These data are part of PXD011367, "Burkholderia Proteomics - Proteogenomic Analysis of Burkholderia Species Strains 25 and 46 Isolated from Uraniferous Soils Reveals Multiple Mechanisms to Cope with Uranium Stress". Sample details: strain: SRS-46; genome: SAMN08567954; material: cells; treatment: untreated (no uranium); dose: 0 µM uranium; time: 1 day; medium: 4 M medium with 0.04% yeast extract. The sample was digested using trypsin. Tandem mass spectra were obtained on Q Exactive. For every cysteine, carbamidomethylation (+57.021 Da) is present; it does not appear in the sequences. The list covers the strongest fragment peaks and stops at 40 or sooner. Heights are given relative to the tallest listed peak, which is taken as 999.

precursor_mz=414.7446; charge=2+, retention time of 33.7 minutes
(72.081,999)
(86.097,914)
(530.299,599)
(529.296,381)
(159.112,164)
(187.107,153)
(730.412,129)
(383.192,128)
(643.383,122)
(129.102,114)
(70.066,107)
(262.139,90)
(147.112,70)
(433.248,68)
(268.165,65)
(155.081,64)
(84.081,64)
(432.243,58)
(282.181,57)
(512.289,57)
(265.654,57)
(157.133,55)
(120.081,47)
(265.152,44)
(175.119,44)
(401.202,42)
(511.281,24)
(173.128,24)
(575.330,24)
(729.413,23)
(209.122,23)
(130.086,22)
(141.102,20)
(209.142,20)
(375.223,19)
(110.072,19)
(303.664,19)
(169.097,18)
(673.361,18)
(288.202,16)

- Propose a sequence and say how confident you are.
  VSLPGLDK (99%)

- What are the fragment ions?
  70.066: immonium P
72.081: immonium V
84.081: immonium K-NH3
86.097: immonium L/I
129.102: y1-H2O
130.086: y1-NH3
147.112: y1
155.081: PG internal
159.112: a2
169.097: b2-H2O
187.107: b2
262.139: y2
265.152: y5++
268.165: LPG internal
282.181: b3-H2O
375.223: y3
383.192: PGLD internal
432.243: y4
511.281: y5-H2O
529.296: y5
729.413: y7

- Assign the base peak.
  The ion immonium V gives the peak at m/z 72.081; it corresponds to the immonium ion of valine.

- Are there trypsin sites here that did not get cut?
  Count: 0.